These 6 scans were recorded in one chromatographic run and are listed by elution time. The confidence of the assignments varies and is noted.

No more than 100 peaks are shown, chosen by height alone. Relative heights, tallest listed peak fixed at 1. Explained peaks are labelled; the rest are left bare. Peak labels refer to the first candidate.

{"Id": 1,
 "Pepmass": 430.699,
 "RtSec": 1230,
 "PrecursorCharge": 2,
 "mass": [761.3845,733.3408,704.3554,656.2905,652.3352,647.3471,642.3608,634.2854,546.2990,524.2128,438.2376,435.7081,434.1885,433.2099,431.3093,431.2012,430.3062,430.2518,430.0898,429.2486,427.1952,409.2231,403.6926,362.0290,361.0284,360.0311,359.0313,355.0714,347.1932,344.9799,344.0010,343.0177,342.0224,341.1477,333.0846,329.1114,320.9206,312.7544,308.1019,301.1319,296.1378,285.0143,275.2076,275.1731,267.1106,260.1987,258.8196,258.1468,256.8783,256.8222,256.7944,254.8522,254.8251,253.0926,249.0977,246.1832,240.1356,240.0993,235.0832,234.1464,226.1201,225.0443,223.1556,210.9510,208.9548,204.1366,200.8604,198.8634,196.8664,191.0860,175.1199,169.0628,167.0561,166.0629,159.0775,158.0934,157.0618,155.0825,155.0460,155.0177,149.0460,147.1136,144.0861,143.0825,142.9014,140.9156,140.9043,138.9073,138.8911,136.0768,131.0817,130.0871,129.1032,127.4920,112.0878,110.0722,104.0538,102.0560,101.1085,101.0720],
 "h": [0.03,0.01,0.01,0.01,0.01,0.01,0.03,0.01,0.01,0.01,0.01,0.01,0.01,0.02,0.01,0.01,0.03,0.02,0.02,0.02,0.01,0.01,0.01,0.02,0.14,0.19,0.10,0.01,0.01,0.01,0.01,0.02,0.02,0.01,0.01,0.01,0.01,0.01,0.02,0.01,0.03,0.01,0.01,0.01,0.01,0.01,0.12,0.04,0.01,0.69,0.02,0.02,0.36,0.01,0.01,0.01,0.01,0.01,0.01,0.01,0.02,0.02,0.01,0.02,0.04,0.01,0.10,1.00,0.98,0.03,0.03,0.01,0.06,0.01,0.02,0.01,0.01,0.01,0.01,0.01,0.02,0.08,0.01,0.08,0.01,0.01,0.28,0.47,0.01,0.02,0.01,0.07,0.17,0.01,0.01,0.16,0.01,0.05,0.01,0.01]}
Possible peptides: no confident match

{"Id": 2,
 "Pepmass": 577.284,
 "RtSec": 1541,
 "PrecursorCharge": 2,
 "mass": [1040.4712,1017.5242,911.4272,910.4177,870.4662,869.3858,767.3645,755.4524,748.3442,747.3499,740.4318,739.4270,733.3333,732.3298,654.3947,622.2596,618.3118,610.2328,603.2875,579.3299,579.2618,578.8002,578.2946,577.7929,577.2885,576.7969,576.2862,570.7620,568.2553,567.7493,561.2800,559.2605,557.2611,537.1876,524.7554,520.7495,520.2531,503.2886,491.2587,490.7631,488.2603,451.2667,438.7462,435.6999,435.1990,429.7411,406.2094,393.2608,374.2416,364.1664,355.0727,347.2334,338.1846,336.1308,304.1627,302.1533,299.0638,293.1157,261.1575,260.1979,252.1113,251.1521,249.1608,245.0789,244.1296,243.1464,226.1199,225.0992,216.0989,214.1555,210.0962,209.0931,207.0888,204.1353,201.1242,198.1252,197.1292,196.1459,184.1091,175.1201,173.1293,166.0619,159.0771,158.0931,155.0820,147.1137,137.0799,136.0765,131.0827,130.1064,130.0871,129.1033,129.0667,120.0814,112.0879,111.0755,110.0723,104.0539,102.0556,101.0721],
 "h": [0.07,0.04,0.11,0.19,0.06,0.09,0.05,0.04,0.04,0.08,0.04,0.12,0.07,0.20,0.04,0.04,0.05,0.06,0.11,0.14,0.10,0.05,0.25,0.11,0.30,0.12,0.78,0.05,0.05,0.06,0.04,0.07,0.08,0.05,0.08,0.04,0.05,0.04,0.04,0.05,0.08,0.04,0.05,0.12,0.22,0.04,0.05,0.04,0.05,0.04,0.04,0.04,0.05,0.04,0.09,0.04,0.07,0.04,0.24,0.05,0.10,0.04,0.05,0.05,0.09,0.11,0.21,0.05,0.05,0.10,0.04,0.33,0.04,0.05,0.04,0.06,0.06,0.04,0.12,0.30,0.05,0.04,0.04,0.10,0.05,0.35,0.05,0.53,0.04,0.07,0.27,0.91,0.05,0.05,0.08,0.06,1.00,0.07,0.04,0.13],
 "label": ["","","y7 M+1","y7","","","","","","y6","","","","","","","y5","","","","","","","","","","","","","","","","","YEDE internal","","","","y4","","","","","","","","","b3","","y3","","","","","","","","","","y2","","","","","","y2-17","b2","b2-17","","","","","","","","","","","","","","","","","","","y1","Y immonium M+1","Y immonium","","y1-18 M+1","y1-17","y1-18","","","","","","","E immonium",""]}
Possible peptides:
1) NKYEDEINK as its M+1 isotope (probable)
Likely also present: LGIHEDAQNR (2+), giving 175.1201 y1, 488.2603 y4, 603.2875 y5, 732.3298 y6, 869.3858 y7

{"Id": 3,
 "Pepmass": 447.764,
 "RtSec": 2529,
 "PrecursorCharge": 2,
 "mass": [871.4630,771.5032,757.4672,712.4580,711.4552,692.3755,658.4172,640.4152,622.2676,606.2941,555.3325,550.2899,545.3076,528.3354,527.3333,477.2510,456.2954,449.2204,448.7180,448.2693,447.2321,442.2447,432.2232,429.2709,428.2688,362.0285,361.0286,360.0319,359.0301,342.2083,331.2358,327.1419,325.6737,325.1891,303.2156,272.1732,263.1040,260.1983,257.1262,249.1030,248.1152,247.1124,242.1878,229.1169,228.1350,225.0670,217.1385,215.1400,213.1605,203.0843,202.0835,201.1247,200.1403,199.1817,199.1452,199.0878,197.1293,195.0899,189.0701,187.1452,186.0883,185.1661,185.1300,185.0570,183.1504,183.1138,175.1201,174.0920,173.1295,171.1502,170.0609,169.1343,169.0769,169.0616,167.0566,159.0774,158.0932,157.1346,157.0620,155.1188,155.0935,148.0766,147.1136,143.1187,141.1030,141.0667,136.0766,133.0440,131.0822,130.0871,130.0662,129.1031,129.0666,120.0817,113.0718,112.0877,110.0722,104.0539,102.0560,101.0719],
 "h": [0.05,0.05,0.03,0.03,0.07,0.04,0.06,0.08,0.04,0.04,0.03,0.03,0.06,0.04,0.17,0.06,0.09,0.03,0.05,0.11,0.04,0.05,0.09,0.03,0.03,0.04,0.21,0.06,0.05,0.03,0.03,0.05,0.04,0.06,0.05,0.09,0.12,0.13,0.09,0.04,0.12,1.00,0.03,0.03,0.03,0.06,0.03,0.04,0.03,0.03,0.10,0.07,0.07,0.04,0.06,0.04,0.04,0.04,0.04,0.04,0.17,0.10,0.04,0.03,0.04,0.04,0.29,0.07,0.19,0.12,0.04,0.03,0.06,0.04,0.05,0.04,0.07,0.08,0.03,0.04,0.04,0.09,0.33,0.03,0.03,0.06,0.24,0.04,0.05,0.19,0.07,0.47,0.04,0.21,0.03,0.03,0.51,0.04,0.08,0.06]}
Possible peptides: unidentified

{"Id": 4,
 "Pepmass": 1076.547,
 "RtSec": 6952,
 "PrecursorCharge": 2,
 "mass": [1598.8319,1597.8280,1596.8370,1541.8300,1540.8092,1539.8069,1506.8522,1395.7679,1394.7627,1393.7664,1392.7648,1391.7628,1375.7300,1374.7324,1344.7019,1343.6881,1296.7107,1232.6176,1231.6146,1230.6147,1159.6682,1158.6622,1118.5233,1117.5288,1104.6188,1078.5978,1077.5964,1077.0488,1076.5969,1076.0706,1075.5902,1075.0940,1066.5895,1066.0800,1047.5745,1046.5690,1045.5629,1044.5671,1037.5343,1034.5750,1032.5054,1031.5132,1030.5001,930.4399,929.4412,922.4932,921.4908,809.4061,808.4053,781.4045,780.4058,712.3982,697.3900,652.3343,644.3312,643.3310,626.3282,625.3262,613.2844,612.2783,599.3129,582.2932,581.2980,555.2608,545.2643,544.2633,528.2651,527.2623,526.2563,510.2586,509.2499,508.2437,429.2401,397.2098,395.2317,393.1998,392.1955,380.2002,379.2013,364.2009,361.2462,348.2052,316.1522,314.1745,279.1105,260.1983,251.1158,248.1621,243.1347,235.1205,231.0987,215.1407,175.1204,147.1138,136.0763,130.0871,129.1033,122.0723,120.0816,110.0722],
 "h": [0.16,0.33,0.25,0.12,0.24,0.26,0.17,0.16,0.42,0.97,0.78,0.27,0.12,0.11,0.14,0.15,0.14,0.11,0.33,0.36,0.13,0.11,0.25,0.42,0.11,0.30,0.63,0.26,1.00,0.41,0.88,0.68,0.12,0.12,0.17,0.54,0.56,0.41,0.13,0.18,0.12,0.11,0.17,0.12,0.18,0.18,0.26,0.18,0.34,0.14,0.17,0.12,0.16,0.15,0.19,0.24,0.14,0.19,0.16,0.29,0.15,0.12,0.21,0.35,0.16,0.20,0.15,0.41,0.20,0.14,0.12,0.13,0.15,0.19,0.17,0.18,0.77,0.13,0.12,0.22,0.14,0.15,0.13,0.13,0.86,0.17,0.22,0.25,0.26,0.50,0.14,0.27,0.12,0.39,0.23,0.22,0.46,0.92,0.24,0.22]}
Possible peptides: none found

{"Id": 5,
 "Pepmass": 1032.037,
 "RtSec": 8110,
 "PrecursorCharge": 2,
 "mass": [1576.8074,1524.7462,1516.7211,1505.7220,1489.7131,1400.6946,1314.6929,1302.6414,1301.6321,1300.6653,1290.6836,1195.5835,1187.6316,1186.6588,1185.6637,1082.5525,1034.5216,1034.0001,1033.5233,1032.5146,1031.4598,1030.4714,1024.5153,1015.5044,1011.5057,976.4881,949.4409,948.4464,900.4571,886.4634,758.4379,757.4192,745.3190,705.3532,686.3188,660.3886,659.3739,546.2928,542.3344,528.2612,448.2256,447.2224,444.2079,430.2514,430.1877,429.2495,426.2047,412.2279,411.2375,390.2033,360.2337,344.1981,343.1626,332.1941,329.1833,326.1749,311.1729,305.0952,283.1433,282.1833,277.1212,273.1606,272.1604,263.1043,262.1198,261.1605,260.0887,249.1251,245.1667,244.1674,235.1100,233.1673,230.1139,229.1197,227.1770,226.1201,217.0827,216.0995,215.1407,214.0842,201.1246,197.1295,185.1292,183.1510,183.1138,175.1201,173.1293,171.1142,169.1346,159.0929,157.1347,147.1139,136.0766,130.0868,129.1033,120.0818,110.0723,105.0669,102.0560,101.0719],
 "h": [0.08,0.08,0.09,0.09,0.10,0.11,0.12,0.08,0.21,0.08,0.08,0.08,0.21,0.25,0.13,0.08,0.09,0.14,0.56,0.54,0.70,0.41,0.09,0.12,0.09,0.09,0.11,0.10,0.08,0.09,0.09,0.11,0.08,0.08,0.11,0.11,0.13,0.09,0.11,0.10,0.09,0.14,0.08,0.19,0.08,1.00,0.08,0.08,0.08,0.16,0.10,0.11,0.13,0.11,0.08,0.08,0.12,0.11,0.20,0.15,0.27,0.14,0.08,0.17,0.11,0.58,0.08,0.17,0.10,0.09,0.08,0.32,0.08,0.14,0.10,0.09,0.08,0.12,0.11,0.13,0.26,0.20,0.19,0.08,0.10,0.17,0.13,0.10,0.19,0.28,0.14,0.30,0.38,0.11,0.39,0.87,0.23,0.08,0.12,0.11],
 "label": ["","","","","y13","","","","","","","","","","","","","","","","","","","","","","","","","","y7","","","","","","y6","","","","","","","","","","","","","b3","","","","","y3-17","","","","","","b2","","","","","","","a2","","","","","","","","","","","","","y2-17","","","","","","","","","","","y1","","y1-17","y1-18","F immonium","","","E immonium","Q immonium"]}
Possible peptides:
1) FELALEC(+57.02)SNLQVALEQAK (favoured)

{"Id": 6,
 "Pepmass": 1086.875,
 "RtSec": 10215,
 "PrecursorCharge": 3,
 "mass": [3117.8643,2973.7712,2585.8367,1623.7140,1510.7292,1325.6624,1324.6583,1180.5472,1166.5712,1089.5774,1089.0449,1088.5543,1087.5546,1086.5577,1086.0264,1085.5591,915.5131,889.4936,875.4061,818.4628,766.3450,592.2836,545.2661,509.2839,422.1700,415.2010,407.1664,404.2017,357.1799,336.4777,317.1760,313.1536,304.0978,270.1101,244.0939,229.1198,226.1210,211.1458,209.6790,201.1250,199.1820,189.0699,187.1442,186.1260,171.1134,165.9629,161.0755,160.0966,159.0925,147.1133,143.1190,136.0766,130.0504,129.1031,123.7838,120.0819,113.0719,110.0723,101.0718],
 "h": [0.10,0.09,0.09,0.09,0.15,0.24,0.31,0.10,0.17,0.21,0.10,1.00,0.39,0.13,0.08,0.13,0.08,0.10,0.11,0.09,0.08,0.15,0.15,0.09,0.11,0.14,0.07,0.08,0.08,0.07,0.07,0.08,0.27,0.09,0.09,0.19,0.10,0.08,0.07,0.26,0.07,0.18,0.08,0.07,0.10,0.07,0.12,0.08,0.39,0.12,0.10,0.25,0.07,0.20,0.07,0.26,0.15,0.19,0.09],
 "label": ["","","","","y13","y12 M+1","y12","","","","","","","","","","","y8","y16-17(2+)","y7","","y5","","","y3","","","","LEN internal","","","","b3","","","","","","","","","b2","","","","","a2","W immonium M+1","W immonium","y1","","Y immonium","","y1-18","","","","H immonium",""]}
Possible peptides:
1) GMDIGSTLVLENYVANAWPSNHALLGIC(+57.02)DK (probable)

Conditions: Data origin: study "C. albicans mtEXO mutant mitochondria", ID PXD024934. Organism: Candida albicans. Experimental condition: material: isolated mitochondria; extract: FASP trypsin digest. Digestion of the proteins employed trypsin. Peptides were fragmented with HCD and the spectra were recorded on LTQ Orbitrap Elite.